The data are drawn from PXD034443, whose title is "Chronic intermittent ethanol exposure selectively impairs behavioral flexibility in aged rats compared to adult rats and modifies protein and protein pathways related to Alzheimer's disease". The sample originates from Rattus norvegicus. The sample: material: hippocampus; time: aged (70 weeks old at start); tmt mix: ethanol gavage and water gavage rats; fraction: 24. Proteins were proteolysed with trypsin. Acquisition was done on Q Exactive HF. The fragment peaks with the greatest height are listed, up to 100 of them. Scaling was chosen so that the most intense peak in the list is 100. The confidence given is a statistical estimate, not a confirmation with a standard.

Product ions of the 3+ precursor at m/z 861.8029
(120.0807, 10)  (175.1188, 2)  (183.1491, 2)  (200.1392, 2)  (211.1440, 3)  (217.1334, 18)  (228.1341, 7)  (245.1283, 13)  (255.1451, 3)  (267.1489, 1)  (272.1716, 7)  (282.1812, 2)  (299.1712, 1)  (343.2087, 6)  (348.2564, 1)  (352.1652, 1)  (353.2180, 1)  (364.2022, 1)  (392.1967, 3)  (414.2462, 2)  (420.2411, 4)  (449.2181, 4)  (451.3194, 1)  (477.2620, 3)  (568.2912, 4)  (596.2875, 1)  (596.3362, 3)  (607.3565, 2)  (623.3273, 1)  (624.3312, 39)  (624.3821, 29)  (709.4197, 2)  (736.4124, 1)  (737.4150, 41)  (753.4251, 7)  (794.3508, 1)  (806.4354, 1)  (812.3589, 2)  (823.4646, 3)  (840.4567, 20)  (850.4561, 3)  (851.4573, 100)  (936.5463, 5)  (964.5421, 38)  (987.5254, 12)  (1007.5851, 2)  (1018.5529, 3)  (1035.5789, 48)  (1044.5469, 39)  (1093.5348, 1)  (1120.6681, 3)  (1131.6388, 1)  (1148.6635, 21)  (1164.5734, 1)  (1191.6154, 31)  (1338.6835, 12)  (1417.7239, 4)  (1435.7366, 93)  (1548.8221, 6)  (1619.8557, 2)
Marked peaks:
| m/z | ion |
|---|---|
| 120.0807 | imm(F) |
| 175.1188 | y1 |
| 183.1491 | internal LP-CO |
| 200.1392 | internal LN-CO |
| 211.1440 | internal LP |
| 217.1334 | internal PF-CO |
| 228.1341 | internal LN |
| 245.1283 | internal PF |
| 255.1451 | y2-NH3 |
| 272.1716 | y2 |
| 282.1812 | internal ALP |
| 299.1712 | internal NLA |
| 343.2087 | y3 |
| 352.1652 | internal FFG |
| 353.2180 | internal PLAA |
| 392.1967 | internal PFF |
| 414.2462 | y4 |
| 420.2411 | b1 |
| 449.2181 | internal PFFG |
| 477.2620 | b2 |
| 596.2875 | internal PFFGF |
| 596.3362 | a3 |
| 607.3565 | y6-NH3 |
| 624.3312 | b3 |
| 624.3821 | y6 |
| 709.4197 | a4 |
| 737.4150 | b4 |
| 753.4251 | y7 |
| 823.4646 | a5 |
| 840.4567 | y8 |
| 851.4573 | b5 |
| 936.5463 | a6 |
| 964.5421 | b6 |
| 987.5254 | y9 |
| 1007.5851 | a7 |
| 1018.5529 | b7-NH3 |
| 1035.5789 | b7 |
| 1044.5469 | y10 |
| 1120.6681 | a8 |
| 1131.6388 | b8-NH3 |
| 1148.6635 | b8 |
| 1191.6154 | y11 |
| 1338.6835 | y12 |
| 1417.7239 | y13-H2O |
| 1435.7366 | y13 |
| 1548.8221 | y14 |
| 1619.8557 | y15 |
Candidates: {"[+304.2071]-N[+0.9840]GFLNLALPFFGFSEPLAAPR": "99%"}
Monoisotopic mass: 2582.3858 Da
Precursor error: +0.4 ppm
Explained intensity: 97%
Bonds covered: 19 of 20
Species: Rattus norvegicus